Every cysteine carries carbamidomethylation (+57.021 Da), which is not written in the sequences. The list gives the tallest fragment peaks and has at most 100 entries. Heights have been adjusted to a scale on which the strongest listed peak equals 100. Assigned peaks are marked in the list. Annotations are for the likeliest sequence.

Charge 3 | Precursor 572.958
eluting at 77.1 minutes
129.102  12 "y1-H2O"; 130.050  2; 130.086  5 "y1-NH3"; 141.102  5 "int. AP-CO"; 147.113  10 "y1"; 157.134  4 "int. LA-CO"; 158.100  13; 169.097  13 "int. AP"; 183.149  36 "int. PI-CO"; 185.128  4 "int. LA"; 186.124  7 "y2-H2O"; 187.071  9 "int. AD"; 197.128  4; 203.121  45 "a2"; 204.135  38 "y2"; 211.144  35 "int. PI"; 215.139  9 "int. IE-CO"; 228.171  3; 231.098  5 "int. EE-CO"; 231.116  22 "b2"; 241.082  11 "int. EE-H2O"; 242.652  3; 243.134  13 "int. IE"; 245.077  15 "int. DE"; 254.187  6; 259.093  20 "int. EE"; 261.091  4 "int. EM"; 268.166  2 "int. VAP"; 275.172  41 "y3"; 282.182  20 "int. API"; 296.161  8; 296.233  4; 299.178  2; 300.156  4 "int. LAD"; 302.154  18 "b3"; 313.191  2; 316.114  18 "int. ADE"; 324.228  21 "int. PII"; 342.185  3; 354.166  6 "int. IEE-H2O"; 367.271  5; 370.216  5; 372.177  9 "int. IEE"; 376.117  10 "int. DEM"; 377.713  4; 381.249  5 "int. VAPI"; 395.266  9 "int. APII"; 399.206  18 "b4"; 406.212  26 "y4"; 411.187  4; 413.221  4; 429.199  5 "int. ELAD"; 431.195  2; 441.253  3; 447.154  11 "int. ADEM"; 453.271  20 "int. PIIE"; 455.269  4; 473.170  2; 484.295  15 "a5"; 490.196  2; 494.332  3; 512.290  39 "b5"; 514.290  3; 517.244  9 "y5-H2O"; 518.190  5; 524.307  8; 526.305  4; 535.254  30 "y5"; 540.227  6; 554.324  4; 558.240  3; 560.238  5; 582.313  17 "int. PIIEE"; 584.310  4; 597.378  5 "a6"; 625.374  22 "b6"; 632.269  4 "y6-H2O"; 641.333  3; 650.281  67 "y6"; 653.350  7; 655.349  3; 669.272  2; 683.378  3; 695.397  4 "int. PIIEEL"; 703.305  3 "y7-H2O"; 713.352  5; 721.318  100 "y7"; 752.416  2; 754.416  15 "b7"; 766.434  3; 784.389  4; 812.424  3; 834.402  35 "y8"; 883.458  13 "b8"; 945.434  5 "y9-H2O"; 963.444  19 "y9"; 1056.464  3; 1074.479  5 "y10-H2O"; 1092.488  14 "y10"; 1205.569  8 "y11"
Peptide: MVAPIIEELADEMAGK
Probability: 99%
Alternatives: none
Modified residues: none | Formula: C74H125N17O25S2 | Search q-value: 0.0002 | Precursor neutral mass: 1715.852 Da

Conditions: Protease for the digest: trypsin. Acquired on Orbitrap Exploris 480 with HCD.